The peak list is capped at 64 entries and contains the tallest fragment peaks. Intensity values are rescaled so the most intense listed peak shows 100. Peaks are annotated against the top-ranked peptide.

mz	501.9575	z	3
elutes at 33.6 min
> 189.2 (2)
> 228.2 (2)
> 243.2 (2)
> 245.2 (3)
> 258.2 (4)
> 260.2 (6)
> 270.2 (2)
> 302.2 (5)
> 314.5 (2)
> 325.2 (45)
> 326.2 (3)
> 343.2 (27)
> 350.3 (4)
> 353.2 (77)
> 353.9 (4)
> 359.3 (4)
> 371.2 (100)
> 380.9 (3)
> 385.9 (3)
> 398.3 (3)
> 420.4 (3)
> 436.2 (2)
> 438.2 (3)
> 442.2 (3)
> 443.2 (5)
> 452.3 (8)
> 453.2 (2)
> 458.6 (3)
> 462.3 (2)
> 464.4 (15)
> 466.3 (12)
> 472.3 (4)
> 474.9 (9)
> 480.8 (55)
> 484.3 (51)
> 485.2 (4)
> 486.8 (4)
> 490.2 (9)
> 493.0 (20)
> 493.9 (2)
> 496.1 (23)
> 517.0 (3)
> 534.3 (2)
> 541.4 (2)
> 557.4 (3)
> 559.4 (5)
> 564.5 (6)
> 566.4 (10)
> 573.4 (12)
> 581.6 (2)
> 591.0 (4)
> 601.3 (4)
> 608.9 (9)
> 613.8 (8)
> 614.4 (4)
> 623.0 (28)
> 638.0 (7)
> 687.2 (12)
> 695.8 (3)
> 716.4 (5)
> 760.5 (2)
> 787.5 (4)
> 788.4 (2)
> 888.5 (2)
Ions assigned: [(260.2, "y2 +KL"), (472.3, "y4 +IV"), (601.3, "y5 +E"), (716.4, "y6 +D"), (787.5, "y7 +A"), (888.5, "y8 +T"), (270.2, "b2 +RI"), (398.3, "b3 +K"), (573.4, "b10 2+"), (623.0, "b11 2+ +V"), (687.2, "b12 2+ +K"), (608.9, "y11-H2O 2+"), (496.1, "parent-H2O 3+")]
Candidate peptides: {"RIKM(ox)ATADEIVKL": 0.99}
Mods: oxidation on M4 | Theoretical neutral mass: 1502.8490 Da | Explained intensity: 17% | Cleavages seen: 10 of 12 | Species: Homo sapiens | Neutral mass: 1502.851 Da | Cleavage: one end was not made by the enzyme | Stretches of unproven order: R1-I2, M4-A5

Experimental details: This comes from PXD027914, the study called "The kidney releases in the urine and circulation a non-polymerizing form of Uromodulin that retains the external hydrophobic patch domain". In terms of species, the sample is from Homo sapiens. Sample conditions: method: Orbitrap Fusion Lumos, chymotrypsin digest, CID. Protease for the digest: chymotrypsin. Fragmentation mode: CID. Fragment tolerance: 0.5 m/z.